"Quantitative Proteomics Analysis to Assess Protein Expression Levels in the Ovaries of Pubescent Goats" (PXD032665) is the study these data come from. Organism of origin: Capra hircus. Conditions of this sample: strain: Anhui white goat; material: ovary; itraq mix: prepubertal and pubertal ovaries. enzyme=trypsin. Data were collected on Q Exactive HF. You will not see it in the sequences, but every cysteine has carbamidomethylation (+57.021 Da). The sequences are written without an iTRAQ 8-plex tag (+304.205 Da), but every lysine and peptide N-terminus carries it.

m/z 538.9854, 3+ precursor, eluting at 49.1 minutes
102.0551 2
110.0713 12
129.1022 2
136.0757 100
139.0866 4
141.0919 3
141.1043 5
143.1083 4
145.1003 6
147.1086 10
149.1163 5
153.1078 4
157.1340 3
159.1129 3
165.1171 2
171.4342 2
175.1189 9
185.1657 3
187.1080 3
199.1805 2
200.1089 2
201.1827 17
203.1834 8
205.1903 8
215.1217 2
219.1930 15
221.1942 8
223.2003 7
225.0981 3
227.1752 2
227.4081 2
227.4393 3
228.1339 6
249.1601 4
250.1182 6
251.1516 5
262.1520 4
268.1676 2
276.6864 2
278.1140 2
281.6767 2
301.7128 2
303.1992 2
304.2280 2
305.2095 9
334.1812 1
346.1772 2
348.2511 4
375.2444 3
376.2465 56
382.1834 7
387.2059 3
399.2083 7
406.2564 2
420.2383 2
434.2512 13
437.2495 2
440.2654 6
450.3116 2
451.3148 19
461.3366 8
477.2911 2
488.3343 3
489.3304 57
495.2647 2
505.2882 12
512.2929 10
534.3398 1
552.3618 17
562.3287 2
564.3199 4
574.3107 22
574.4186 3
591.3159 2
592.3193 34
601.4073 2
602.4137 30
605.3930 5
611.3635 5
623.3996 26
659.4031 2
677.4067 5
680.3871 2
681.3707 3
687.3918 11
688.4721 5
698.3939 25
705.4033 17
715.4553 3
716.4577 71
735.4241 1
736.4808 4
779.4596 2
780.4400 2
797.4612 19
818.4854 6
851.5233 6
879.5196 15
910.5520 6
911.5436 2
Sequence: EASIIVSVLHSR
Match confidence: very strong, 99%
Other contenders: none found
Mods: only the fixed ones
Molecular formula: C64[13C]7H123N20[15N]O21
Error: -4.0 ppm
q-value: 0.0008
Neutral mass: 1613.934 Da
Order taken from the database: none
Assigned peaks:
102.06 → imm. E
110.07 → imm. H
175.12 → y1
200.11 → y3²⁺
262.15 → y2
305.21 → cleaved tag
382.18 → y3-NH3
399.21 → y3
406.26 → a1
434.25 → b1
437.25 → int SVLH
477.29 → a2
495.26 → y4-NH3
505.29 → b2
512.29 → y4
564.32 → a3
574.31 → b3-H2O
592.32 → b3
611.36 → y5
677.41 → b10²⁺
680.39 → y6-H2O
681.37 → y6-NH3
687.39 → b4-H2O
698.39 → y6
705.40 → b4
779.46 → y7-H2O
780.44 → y7-NH3
797.46 → y7
818.49 → b5
910.55 → y8
Probable second peptide in the scan: AILNYIATK (3+), giving y1 451.31, b2 489.33, y2 552.36, b3 602.41, y3 623.40, b4 716.46, y4 736.48, b5 879.52